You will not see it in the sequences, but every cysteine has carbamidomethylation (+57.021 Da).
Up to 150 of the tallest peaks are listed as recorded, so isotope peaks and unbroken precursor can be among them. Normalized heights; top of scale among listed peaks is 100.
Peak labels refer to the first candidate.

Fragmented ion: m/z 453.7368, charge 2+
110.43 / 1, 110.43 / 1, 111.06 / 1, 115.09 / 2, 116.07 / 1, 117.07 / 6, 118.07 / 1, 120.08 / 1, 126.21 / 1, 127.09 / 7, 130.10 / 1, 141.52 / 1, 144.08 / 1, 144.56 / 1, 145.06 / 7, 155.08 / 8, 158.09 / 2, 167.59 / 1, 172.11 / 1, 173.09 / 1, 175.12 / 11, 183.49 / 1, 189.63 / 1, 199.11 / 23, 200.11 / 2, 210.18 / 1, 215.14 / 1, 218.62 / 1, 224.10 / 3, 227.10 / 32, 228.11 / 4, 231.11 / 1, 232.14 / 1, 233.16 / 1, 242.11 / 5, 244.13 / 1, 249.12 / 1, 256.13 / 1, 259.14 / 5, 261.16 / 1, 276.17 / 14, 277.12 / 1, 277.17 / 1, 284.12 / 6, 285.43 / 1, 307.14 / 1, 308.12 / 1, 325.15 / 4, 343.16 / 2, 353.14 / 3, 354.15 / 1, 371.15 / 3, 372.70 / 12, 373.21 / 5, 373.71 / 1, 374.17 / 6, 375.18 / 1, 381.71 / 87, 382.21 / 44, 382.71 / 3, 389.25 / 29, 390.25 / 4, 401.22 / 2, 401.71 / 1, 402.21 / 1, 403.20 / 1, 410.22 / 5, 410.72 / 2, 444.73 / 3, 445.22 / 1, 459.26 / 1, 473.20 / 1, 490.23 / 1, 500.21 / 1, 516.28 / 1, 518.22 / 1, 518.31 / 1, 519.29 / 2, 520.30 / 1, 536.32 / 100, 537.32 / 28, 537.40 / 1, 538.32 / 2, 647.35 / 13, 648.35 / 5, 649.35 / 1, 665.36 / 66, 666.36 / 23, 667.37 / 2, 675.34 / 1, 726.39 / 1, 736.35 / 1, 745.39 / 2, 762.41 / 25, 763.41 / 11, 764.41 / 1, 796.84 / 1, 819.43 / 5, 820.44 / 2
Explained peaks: 175.12 = y1; 276.17 = y2; 389.25 = y3; 536.32 = y4; 665.36 = y5; 762.41 = y6; 381.71 = y6^2; 819.43 = y7; 410.22 = y7^2; 145.06 = b2; 242.11 = b3; 371.15 = b4; 518.22 = b5; 158.09 = y1-NH3; 259.14 = y2-NH3; 518.31 = y4-H2O; 519.29 = y4-NH3; 647.35 = y5-H2O; 372.70 = y6-H2O^2; 401.22 = y7-H2O^2; 224.10 = b3-H2O; 353.14 = b4-H2O; 500.21 = b5-H2O; 117.07 = a2; 343.16 = a4; 490.23 = a5; 444.73 = parent-H2O^2; 445.22 = parent-NH3^2; 127.09 = int GP-CO; 155.08 = int GP; 199.11 = int PE-CO; 215.14 = int IT; 227.10 = int PE; 233.16 = int FI-CO; 249.12 = int EF-CO; 261.16 = int FI; 277.12 = int EF; 284.12 = int GPE; 374.17 = int PEF; 120.08 = imm(F); 118.07 = a2 13C; 200.11 = int PE-CO 13C; 228.11 = int PE 13C; 277.17 = y2 13C; 354.15 = b4-H2O 13C; 373.21 = y6-H2O^2 13C; 373.71 = y6-H2O^2 13C2; 375.18 = int PEF 13C; 382.21 = y6^2 13C; 382.71 = y6^2 13C2; 390.25 = y3 13C; 401.71 = y7-H2O^2 13C; 410.72 = y7^2 13C; 520.30 = y4-NH3 13C; 537.32 = y4 13C; 538.32 = y4 13C2; 648.35 = y5-H2O 13C; 649.35 = y5-H2O 13C2; 666.36 = y5 13C; 667.37 = y5 13C2; 763.41 = y6 13C; 764.41 = y6 13C2; 820.44 = y7 13C
Call: SGPEFITR - 99%
Formula: C40H63N11O13
Precursor mass error: -1.8 ppm
Matched intensity: 97%
Protein's organism: Homo sapiens
Neutral mass: 905.459 Da
Stretches of unproven order: none

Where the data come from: Organism(s): Homo sapiens. The protease used was trypsin. How were the ions fragmented? By HCD.